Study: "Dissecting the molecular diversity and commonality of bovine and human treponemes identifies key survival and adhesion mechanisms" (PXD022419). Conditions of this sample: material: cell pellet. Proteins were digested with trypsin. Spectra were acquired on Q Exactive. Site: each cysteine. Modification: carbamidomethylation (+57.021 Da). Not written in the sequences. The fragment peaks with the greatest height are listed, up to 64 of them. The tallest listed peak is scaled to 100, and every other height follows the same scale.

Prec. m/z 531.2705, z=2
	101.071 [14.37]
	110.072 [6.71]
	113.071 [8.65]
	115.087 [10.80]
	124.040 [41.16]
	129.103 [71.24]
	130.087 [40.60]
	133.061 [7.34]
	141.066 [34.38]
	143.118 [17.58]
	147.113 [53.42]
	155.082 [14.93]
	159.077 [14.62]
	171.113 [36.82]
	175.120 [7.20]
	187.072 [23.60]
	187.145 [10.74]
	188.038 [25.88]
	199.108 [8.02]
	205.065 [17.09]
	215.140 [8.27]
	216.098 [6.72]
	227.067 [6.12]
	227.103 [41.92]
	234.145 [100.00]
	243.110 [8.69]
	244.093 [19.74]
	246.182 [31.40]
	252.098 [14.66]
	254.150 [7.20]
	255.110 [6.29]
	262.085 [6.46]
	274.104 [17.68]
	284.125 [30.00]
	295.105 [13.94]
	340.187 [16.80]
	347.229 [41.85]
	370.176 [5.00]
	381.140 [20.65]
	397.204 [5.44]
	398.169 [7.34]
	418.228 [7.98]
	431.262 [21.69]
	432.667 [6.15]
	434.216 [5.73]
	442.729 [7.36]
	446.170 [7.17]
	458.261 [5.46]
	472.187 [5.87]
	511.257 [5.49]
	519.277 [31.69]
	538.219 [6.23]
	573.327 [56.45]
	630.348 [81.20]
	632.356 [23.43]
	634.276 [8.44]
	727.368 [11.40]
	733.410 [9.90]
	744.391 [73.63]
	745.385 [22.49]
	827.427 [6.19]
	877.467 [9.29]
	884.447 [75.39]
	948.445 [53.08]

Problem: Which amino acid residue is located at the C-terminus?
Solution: Lysine, symbol K.

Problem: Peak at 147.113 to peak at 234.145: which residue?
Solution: A gap of 87.032 fits serine (S), residue mass 87.032.

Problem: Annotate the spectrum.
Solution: 234.145 is y2 | 630.348 is y6 | 884.447 is y9-CH4SO | 744.391 is y7 | 129.103 is y1-H2O | 573.327 is y5 | 147.113 is y1 | 948.445 is y9 | 227.103 is internal-PE | 347.229 is y3 | 130.087 is y1-NH3 | 171.113 is b2 | 284.125 is internal-GPE | 143.118 is a2 | 205.065 is internal-GM[+15.9949] | 340.187 is internal-PEL | 155.082 is internal-GP | 727.368 is y7-NH3 | 199.108 is internal-PE-CO | 398.169 is internal-NGPE | 254.150 is b3-CH4SO | 262.085 is internal-M[+15.9949]N | 827.427 is y8-CH4SO | 472.187 is b5-NH3 | 458.261 is y4-H2O

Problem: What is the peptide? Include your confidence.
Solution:
1. IGM[+15.9949]NGPELSK - firm, 99%

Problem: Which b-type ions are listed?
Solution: b2.

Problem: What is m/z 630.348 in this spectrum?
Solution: The signal at m/z 630.348 corresponds to y6, namely the last 6 residues (GPELSK), charge 1+.

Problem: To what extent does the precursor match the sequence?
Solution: A theoretical m/z of 531.2684 puts the error at +3.9 ppm.

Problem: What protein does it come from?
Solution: Cytidylate kinase (rpsA, A0A0B7GP67, Treponema phagedenis), residues 311 to 320.